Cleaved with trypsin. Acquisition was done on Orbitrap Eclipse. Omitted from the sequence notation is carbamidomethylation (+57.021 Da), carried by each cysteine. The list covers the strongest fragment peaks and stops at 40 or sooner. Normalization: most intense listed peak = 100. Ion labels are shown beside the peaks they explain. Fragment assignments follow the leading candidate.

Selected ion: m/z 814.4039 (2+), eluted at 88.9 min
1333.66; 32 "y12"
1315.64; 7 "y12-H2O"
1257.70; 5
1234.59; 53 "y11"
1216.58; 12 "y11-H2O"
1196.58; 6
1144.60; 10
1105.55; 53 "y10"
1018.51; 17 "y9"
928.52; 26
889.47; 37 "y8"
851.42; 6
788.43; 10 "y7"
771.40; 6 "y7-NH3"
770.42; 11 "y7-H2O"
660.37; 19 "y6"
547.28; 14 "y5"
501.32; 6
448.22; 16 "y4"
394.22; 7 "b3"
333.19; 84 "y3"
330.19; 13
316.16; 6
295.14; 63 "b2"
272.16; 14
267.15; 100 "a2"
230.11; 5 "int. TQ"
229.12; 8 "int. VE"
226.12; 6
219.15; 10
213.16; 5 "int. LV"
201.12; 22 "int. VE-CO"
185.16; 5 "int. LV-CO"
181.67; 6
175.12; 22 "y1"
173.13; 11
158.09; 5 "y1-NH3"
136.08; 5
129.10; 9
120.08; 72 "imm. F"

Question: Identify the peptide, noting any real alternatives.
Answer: FFVESETQLVDGTR - very strong, 99%

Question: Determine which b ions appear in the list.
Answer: b2 and b3.

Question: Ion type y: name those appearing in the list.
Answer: y1, y3, y4, y5, y6, y7, y8, y9, y10, y11 and y12.

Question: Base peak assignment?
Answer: m/z 267.15: a2, the first 2 residues (FF), charge 1+, minus CO.